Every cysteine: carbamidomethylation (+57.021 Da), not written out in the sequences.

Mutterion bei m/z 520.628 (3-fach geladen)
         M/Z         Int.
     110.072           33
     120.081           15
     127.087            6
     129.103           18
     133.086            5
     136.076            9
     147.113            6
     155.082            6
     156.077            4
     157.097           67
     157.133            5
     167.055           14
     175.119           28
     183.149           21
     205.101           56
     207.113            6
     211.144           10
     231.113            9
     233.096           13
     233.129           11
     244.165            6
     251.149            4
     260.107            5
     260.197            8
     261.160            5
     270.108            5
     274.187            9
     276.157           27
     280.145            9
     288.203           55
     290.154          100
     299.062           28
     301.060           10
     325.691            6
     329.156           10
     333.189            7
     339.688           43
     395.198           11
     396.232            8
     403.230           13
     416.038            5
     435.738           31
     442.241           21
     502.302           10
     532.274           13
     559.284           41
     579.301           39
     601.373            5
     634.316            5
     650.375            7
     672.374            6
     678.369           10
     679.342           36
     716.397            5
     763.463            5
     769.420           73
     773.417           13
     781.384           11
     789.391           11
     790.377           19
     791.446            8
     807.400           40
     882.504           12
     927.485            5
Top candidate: RGDLHVLPLPESAR
Confidence: confident
Chemical formula: C68H114N22O20
Calculated monoisotopic mass: 1558.8580 Da
Matched intensity: 41%
Protein: TonB family protein (MXAN_1919, Q1DB10)
Measured neutral mass: 1558.862 Da
Order taken from the database: R1-D3, P10-E11, S12-A13
Identified fragments: 110.072 H immonium | 156.077 b3-H2O++ | 175.119 y1 | 280.145 y5++ | 290.154 b5++ | 329.156 b3 | 333.189 y3 | 339.688 b6++ | 396.232 b7++ | 442.241 b4 | 559.284 y5 | 579.301 b5 | 650.375 a6 | 672.374 y6 | 678.369 b6 | 763.463 a7 | 769.420 y7 | 791.446 b7 | 882.504 y8

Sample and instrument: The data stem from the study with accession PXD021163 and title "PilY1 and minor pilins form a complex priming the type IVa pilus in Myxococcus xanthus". The sample was sourced from Myxococcus xanthus DK 1622. Sample details: strain: DK1622 derivative. Digestion enzyme: trypsin. Measurements were performed with Q Exactive as the instrument.